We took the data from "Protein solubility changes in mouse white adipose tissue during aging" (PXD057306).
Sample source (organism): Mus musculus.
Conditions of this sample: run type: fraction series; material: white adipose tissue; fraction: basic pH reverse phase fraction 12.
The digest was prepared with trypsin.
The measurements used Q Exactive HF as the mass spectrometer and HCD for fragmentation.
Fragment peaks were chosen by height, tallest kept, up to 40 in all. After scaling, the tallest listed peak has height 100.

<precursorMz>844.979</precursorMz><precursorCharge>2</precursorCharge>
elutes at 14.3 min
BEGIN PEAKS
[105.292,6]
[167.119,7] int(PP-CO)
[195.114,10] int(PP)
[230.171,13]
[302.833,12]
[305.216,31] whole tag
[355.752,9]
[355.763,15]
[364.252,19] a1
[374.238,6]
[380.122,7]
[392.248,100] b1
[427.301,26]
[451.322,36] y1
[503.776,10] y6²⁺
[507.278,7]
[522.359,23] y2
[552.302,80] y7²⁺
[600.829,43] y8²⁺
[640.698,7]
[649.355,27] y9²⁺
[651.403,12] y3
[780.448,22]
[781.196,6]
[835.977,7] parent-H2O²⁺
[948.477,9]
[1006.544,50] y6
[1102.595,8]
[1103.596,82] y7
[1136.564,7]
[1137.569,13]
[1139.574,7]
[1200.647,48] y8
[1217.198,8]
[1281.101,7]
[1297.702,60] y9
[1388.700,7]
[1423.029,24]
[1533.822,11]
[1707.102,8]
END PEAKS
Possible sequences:
#1 [+304.2071]-SPPPPEEEAK[+304.2071] 99%
Modifications: a TMTpro tag on the N-terminus and a TMTpro tag on K10
Elemental formula: C63[13C]14H123N13[15N]4O24
Theoretical neutral mass: 1687.9278 Da
Matched intensity: 72%
Bonds covered: 7 of 9
Species: Mus musculus
Neutral mass: 1687.943 Da
Residues whose order the peaks leave open: P5-E7